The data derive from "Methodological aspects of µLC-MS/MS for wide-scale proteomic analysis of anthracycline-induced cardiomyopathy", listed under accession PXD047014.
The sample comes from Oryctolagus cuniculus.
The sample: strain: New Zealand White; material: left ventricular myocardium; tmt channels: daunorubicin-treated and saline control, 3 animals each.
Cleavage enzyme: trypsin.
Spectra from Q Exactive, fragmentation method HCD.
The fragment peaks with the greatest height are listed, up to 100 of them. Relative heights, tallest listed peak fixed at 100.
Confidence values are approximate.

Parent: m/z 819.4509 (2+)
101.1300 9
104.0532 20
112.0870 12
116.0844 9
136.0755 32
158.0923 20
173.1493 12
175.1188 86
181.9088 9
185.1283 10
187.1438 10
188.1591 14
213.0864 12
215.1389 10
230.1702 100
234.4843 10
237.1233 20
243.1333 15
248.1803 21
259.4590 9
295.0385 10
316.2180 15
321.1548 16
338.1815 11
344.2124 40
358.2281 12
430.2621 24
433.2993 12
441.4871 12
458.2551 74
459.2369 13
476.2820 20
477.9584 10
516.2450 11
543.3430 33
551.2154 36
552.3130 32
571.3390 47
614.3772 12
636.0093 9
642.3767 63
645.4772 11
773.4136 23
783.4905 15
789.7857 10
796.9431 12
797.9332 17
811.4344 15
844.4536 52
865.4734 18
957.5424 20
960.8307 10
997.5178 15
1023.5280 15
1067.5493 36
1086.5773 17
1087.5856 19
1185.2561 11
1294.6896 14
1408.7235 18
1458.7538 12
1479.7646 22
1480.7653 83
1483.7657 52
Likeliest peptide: [TMT6plex]-NNIAMALELTYR
Reliability: 99%
Theoretical neutral mass: 1636.8810 Da
Explained intensity: 60%
Cleavages seen: 10 of 11
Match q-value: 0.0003
Order taken from the database: L9-T10
Assigned peaks:
mz,ion
104.0532,imm M
112.0870,imm R-NH3
136.0755,imm Y
158.0923,y1-NH3
175.1188,y1
185.1283,IA internal
187.1438,LT-CO internal
215.1389,LT internal
230.1702,cleaved tag
243.1333,LE internal
316.2180,a1
321.1548,y2-NH3
338.1815,y2
344.2124,b1
430.2621,a2
458.2551,b2
543.3430,a3
552.3130,y4
571.3390,b3
614.3772,a4
642.3767,b4
773.4136,b5
844.4536,b6
865.4734,y7
957.5424,b7
1067.5493,y9
1086.5773,b8
1087.5856,b8 isotope
1294.6896,y11